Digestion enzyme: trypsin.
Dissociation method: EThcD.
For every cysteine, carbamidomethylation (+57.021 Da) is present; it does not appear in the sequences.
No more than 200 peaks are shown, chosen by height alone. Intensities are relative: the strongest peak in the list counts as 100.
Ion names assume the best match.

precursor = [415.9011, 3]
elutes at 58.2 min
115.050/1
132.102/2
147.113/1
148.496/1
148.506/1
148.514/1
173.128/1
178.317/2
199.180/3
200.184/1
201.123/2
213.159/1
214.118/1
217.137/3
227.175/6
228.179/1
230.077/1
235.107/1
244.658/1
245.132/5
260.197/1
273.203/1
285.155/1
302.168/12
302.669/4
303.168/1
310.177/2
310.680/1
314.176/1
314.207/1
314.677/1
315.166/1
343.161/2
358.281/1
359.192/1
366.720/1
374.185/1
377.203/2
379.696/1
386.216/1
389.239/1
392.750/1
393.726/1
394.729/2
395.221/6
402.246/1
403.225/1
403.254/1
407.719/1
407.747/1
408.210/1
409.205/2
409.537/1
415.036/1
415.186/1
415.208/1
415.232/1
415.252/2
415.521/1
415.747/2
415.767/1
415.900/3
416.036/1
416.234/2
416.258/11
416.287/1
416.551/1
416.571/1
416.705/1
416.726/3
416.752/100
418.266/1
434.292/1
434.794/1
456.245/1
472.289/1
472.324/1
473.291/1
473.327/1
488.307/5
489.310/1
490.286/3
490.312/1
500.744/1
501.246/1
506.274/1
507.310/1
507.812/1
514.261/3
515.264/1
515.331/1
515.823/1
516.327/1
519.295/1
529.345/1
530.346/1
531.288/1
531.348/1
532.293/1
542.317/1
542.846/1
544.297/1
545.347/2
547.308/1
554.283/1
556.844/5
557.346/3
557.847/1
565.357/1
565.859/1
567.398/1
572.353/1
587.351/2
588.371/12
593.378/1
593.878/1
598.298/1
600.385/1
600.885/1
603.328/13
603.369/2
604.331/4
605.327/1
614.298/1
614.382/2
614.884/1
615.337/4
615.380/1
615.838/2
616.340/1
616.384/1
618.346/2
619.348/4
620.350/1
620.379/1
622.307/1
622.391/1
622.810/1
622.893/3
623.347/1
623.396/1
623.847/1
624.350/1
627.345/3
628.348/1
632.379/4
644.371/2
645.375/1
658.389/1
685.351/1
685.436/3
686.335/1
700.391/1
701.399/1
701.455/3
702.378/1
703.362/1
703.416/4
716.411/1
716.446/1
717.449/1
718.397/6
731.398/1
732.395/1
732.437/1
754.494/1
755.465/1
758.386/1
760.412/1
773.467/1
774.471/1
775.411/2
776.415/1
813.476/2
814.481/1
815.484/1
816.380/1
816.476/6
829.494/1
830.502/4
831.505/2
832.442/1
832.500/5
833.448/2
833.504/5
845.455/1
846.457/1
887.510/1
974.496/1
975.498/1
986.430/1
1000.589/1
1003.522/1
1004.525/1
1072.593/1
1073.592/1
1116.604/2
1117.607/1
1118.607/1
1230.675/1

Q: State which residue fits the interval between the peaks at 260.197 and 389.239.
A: The difference is 129.042, which corresponds to glutamate (E), residue mass 129.043.

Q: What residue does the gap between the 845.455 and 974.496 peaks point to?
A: Taking the difference yields 129.041, in agreement with glutamate (E), residue mass 129.043.

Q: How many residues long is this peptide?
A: 10 amino acid residues.

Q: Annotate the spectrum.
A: 147.113 -> y1; 260.197 -> y2; 389.239 -> y3; 488.307 -> y4; 244.658 -> y4^2; 619.348 -> y5; 310.177 -> y5^2; 732.437 -> y6; 366.720 -> y6^2; 472.289 -> z4; 302.168 -> z5^2; 716.411 -> z6; 845.455 -> z7; 974.496 -> z8; 514.261 -> b4; 627.345 -> b5; 314.176 -> b5^2; 758.386 -> b6; 379.696 -> b6^2; 273.203 -> c2; 402.246 -> c3; 531.288 -> c4; 644.371 -> c5; 775.411 -> c6; 1003.522 -> c8; 1116.604 -> c9; 846.457 -> z7+H; 415.900 -> parent^3; 623.347 -> parent^2; 302.669 -> z5^2+i; 303.168 -> z5^2+2i; 310.680 -> y5^2+i; 314.677 -> b5^2+i; 416.234 -> parent^3+i; 473.291 -> z4+i; 489.310 -> y4+i; 490.312 -> y4+2i; 515.264 -> b4+i; 532.293 -> c4+i; 620.350 -> y5+i; 623.847 -> parent^2+i; 624.350 -> parent^2+2i; 628.348 -> b5+i; 645.375 -> c5+i; 776.415 -> c6+i; 975.498 -> z8+i; 1004.525 -> c8+i; 1117.607 -> c9+i; 1118.607 -> c9+2i

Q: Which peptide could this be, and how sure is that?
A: {"RVEELMVELK": 0.99}